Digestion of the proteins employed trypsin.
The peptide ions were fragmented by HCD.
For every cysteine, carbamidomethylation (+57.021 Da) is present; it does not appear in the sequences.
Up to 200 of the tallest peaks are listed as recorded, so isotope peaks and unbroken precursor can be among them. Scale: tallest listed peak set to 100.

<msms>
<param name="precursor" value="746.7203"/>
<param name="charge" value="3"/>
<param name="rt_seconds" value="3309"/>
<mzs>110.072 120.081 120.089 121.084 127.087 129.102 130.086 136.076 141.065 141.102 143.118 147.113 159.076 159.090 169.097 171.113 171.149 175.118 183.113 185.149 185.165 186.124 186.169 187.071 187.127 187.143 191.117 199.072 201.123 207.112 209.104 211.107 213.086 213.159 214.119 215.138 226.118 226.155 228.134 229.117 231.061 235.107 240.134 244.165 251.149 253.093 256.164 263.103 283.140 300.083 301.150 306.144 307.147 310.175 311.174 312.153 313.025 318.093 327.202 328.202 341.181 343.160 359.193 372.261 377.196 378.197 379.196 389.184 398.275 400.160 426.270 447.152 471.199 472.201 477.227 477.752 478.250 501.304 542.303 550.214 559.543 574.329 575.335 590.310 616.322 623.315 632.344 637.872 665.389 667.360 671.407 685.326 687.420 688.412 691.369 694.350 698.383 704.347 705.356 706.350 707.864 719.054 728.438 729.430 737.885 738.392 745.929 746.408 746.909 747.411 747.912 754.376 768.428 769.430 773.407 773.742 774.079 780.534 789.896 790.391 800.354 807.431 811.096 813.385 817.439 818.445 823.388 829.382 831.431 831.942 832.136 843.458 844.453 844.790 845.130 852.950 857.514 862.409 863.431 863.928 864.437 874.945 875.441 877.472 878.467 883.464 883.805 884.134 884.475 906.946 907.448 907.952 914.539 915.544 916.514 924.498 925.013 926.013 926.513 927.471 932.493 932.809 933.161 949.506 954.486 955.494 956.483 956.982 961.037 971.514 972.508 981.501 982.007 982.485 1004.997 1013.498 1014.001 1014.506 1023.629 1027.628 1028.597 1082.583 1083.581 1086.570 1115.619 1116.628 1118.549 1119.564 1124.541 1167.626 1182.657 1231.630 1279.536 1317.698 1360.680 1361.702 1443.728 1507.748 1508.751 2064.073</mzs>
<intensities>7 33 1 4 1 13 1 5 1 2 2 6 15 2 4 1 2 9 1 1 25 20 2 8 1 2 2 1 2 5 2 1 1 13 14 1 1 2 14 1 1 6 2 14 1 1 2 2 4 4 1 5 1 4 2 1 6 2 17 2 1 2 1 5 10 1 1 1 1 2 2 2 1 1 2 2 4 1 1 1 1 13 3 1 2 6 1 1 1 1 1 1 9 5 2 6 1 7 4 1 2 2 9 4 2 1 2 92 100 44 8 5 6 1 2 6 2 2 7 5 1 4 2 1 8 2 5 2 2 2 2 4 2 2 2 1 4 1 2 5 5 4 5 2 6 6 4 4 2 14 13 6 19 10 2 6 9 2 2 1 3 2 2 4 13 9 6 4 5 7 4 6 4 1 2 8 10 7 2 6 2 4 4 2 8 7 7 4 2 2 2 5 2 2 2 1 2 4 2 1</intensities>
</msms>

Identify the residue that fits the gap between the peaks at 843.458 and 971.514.
The gap equals 128.056 and corresponds to glutamine (Q), which has a residue mass of 128.059.

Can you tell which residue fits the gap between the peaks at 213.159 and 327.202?
For a gap of 114.043, the match is asparagine (N), with residue mass 114.043.

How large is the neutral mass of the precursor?
M = (m/z − 1.00728) × 3 = 2237.139 Da.

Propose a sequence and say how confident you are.
VLNVSFAFELM(ox)QDGGLEKPK
Certainty: 0.99

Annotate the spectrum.
120.081 F immonium, 121.084 F immonium isotope, 129.102 y1-H2O+, 130.086 y1-NH3+, 147.113 y1+, 185.165 a2+, 186.169 a2+ isotope, 213.159 b2+, 226.155 y2-H2O+, 228.134 GGL internal, 244.165 y2+, 283.140 NVS-H2O internal, 301.150 NVS internal, 306.144 SFA internal, 307.147 SFA internal isotope, 310.175 b3-NH3+, 327.202 b3+, 328.202 b3+ isotope, 343.160 DGGL internal, 372.261 y3+, 389.184 LM(ox)Q internal, 398.275 a4+, 426.270 b4+, 477.752 y9-NH3++, 501.304 y4+, 616.322 y11++, 671.407 y6+, 728.438 y7+, 754.376 y13++, 789.896 y14++, 790.391 y14++ isotope, 831.431 y15-CH4SO++, 843.458 y8+, 863.431 y15++, 874.945 y16-CH4SO++, 875.441 y16-CH4SO++ isotope, 878.467 b8+, 906.946 y16++, 907.448 y16++ isotope, 907.952 y16++ 2nd isotope, 954.486 y9-NH3+, 955.494 y9-NH3+ isotope, 956.483 y17++, 956.982 y17++ isotope, 971.514 y9+, 972.508 y9+ isotope, 981.501 y18-CH4SO++, 982.007 y18-CH4SO++ isotope, 1004.997 y18-NH3++, 1013.498 y18++, 1014.001 y18++ isotope, 1014.506 y18++ 2nd isotope, 1118.549 y10+, 1231.630 y11+, 1360.680 y12+, 1507.748 y13+, 1508.751 y13+ isotope

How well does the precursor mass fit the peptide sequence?
Theory gives m/z 746.7207; the error is then -0.5 ppm.